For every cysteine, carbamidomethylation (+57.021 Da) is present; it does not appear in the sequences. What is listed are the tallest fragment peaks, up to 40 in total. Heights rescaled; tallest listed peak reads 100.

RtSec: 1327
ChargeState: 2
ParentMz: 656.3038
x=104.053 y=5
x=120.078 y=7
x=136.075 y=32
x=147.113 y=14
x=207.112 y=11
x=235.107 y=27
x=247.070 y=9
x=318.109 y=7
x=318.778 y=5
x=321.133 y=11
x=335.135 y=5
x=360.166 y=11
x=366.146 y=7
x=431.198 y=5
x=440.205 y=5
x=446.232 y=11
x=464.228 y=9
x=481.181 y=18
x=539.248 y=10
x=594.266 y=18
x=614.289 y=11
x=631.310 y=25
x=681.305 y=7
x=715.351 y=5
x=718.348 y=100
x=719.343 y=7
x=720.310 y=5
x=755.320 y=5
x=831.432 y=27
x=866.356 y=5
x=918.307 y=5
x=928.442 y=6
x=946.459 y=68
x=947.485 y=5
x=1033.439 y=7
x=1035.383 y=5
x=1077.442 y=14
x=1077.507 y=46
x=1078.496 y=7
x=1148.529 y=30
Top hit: YAMDLSGQGQNK, probability 99%
Mods: none; Chemical formula: C54H86N16O20S; Monoisotopic mass: 1310.5925 Da; Mass error: +0.4 ppm; Explained intensity: 80%; Bonds covered: 8 of 11; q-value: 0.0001
Labelled peaks: imm. M 104.053 | imm. Y 136.075 | y1 147.113 | a2 207.112 | b2 235.107 | int AMD 318.109 | b3 366.146 | y4 446.232 | b4 481.181 | y10^2 539.248 | b5 594.266 | y6-NH3 614.289 | y6 631.310 | y7 718.348 | b7-H2O 720.310 | y8 831.432 | b8 866.356 | y9-H2O 928.442 | y9 946.459 | b10-H2O 1033.439 | y10 1077.507 | y11 1148.529

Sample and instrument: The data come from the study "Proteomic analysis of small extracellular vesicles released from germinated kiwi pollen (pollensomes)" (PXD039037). The sample was prepared from Actinidia chinensis. Sample details: material: extracellular vesicles from pollen; treatment: germinated pollen; medium: germination medium (10% sucrose, boric acid, calcium nitrate). The digestion used trypsin. Data acquired on TripleTOF 6600.